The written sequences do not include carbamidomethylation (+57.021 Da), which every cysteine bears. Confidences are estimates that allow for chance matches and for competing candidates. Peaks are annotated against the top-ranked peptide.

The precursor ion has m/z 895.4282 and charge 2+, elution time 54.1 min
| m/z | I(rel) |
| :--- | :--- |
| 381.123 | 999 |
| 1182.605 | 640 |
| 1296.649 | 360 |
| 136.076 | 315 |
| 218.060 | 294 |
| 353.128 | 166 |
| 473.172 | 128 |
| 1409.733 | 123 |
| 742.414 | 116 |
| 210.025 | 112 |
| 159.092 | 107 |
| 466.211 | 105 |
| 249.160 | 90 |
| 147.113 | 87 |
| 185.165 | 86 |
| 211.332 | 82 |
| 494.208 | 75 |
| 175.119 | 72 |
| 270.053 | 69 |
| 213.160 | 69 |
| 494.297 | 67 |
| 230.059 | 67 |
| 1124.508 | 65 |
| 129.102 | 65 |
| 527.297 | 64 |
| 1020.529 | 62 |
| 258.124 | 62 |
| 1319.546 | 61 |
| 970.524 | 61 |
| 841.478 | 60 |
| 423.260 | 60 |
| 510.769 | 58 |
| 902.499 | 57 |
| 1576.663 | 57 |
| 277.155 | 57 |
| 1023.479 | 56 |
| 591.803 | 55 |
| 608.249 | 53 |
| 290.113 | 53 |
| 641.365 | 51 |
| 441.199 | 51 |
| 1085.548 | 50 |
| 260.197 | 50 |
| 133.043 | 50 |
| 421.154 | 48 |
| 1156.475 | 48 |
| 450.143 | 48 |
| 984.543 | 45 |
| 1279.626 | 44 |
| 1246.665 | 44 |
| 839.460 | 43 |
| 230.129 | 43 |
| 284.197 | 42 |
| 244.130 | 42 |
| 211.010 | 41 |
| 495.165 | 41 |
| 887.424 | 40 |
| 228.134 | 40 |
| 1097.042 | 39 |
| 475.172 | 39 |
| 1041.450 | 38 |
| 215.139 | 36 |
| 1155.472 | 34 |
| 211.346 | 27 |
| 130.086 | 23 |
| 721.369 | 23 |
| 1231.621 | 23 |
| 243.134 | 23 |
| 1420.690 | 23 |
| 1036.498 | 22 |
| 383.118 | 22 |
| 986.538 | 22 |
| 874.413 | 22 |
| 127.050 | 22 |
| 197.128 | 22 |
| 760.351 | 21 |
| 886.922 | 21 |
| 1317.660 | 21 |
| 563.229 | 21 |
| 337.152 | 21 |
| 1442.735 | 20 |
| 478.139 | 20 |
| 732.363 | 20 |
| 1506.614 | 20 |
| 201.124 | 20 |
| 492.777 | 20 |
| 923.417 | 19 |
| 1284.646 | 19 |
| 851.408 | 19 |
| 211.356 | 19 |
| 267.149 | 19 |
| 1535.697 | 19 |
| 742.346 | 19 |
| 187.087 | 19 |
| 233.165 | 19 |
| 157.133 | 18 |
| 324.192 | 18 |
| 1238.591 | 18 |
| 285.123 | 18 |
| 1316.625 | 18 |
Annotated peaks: 147.113 is y1 +K | 260.197 is y2 +L | 423.260 is y3 +Y | 494.297 is y4 +A | 641.365 is y5 +F | 742.414 is y6 +T | 841.478 is y7 +V | 970.524 is y8 +E | 1085.548 is y9 +D | 1182.605 is y10 +P | 591.803 is y10++ | 1296.649 is y11 +N | 1409.733 is y12 +I | 218.060 is b2 +CG | 381.123 is b3 +Y | 494.208 is b4 +I | 608.249 is b5 +N | 129.102 is y1-H2O | 130.086 is y1-NH3 | 1279.626 is y11-NH3 | 133.043 is a1 | 353.128 is a3 | 466.211 is a4 | 201.124 is VT internal | 228.134 is IN internal | 249.160 is YI-CO internal | 277.155 is YI internal | 441.199 is PDEV internal | 136.076 is Y immonium
Likeliest peptide: CGYINPDEVTFAYLK (0.99)
PTMs: only the fixed ones | Elemental formula: C82H120N18O25S | Calculated monoisotopic mass: 1788.8393 Da | Precursor mass error: +1.4 ppm | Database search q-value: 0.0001 | Protein's organism: Synechocystis sp. | Precursor neutral mass: 1788.842 Da

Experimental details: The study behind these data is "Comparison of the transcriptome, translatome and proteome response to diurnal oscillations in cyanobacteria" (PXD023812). The material is from Synechocystis sp. PCC 6803 substr. GT-I. Experimental condition: strain: PCC 6803 substrain GT-I; material: cells; medium: BG-11; setting: turbidostat photobioreactor, artificial day-night light regime, 7% CO2. Peptides were produced with trypsin as the protease. The mass spectrometer used was Q Exactive HF, with HCD as the fragmentation method.